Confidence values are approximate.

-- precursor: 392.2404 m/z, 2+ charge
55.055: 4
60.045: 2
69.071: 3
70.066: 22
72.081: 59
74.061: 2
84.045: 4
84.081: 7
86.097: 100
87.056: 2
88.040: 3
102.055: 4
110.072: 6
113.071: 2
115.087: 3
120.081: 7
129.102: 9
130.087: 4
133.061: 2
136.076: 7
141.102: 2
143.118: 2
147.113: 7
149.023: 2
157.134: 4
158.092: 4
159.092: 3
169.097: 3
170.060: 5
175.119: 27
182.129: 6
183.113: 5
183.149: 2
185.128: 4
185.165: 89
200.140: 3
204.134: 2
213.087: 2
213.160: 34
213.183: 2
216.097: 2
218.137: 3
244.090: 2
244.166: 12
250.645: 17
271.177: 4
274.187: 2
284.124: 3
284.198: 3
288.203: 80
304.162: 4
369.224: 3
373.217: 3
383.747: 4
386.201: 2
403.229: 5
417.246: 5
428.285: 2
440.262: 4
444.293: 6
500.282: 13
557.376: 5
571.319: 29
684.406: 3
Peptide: VIAPDLR, probability 99%
Molecular formula: C35H62N10O10 | Precursor mass error: +1.5 ppm | Explained intensity: 76% | Cleavages seen: 6 of 6 | From protein: LysR family transcriptional regulator (OGH68_18435, A0ABY6IBZ9) | Residues: 219-225 | Species: Streptomyces peucetius | Observed mass: 782.466 Da | Residues whose order the peaks leave open: none
Matched peaks: imm(L/I) = 86.10, a2 = 185.17, y2 = 288.20, imm(V) = 72.08, b2 = 213.16, y5 = 571.32, y1 = 175.12, imm(P) = 70.07, y4²⁺ = 250.65, y4 = 500.28, y3 = 403.23, internal IA = 185.13, y2-NH3 = 271.18, y1-NH3 = 158.09, internal IA-CO = 157.13, b3 = 284.20, internal AP = 169.10, internal APD = 284.12, y6 = 684.41, imm(D) = 88.04, y3-NH3 = 386.20, internal AP-CO = 141.10, internal PD = 213.09

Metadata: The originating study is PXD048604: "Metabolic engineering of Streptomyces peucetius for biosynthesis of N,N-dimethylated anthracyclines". Species: Streptomyces peucetius subsp. caesius. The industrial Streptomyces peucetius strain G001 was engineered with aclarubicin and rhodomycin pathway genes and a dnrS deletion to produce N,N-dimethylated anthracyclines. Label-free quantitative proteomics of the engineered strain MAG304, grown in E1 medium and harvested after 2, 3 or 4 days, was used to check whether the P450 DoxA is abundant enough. Proteins were cut into peptides with trypsin. Instrument: Q Exactive HF, HCD.